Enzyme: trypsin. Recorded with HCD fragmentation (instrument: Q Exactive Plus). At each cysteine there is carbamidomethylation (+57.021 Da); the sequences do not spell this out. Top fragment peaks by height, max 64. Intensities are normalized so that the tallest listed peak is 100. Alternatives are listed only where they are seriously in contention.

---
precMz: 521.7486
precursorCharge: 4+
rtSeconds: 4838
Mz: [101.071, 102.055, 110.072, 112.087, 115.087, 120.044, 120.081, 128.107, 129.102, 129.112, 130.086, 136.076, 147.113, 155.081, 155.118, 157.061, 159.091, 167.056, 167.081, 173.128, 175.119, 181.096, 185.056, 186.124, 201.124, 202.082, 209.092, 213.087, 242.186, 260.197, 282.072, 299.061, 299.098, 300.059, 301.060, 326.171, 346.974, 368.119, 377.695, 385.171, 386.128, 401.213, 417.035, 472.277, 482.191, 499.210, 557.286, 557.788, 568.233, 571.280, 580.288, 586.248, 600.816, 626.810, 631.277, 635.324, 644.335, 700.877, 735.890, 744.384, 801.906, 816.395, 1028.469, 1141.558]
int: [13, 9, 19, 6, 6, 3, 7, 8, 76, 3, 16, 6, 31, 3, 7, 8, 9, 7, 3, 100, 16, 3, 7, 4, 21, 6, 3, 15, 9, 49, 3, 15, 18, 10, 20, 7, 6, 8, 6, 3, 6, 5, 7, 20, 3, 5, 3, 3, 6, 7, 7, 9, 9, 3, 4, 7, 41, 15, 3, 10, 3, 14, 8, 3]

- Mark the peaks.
  y1 (147.113), y2 (260.197), y4 (472.277), y11++ (600.816), y12++ (644.335), y13++ (700.877), y14++ (744.384), b2 (201.124), b3 (368.119), y1-H2O (129.102), y1-NH3 (130.086), y2-H2O (242.186), y12-H2O++ (635.324), y14-NH3++ (735.890), b4-H3PO4 (385.171), b5-H3PO4 (499.210), b6-H3PO4 (586.248), a2 (173.128), GK internal (186.124), NS internal (202.082), PD internal (213.087), PDL internal (326.171), imm E (102.055), imm R-NH3 (112.087), imm R (129.112)

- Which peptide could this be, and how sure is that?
  TVS(ph)DNSLSNSRGEGKPDLK
Confidence: 95%